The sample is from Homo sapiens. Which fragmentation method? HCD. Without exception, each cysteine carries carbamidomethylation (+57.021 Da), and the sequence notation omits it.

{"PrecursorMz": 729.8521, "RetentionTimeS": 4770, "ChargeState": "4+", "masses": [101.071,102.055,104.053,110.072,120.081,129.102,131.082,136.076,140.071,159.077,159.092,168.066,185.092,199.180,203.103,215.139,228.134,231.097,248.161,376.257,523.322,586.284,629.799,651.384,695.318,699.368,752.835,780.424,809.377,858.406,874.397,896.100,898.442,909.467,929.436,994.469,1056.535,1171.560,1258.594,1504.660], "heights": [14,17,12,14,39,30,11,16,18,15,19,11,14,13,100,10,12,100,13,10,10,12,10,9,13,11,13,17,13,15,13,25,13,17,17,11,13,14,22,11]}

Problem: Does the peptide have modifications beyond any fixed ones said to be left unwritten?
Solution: No, none.

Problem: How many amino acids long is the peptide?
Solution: A total of 24 residues.

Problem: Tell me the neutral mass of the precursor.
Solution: The m/z less the proton mass (1.00728), all multiplied by 4, is 2915.379 Da.

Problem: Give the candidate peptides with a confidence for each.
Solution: TELNDEKVLQELDMSDFEEQFKTK (99%)

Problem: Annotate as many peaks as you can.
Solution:
231.097 b2
203.103 a2
120.081 imm. F
129.102 y1-18
896.100 y22(3+)
1258.594 y10
780.424 y6
909.467 y7
102.055 imm. E
858.406 y21(3+)
1171.560 y9
101.071 imm. Q
752.835 y12(2+)
1056.535 y8
248.161 y2
809.377 y13(2+)
695.318 y11(2+)
586.284 y9(2+)
228.134 int. LN
104.053 imm. M
1504.660 y12
994.469 y16(2+)
523.322 y4
629.799 y10(2+)
376.257 y3
651.384 y5